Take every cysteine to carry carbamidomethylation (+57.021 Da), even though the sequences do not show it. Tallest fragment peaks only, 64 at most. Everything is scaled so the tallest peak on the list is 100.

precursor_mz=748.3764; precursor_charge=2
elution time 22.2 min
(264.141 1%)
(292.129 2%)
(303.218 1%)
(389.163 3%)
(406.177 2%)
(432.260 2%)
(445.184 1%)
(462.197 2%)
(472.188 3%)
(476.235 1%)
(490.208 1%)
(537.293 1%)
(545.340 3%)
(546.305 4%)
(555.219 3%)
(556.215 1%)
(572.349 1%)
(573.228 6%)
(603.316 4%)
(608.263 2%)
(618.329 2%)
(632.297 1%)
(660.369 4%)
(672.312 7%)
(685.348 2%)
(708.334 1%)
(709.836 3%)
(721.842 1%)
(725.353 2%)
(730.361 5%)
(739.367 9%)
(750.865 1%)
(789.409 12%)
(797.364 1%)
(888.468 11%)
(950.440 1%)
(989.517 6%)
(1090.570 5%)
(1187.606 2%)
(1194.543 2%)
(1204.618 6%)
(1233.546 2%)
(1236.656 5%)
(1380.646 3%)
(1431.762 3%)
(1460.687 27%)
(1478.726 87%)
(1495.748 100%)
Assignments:
- y2 +KR, 303.218
- y3 +E, 432.260
- y4 +L, 545.340
- y5 +D, 660.369
- y6 +E, 789.409
- y7 +V, 888.468
- y8 +T, 989.517
- y9 +T, 1090.570
- y10 +N, 1204.618
- b2 +QY, 292.129
- b3 +N, 406.177
- b5 +TT, 608.263
- y10-NH3, 1187.606
- prec-H2O++, 739.367
Suggested sequence: QYNTTVEDLEKR, probability 99%
Modifications: none
Calculated monoisotopic mass: 1494.7314 Da
Bond coverage: 9 of 11
Precursor neutral mass: 1494.738 Da
Order taken from the database: Q1-Y2, K11-R12

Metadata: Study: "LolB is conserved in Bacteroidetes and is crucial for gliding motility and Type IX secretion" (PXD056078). The origin of the sample is Flavobacterium johnsoniae. Peptides were produced with trypsin as the protease. The instrument was timsTOF Pro.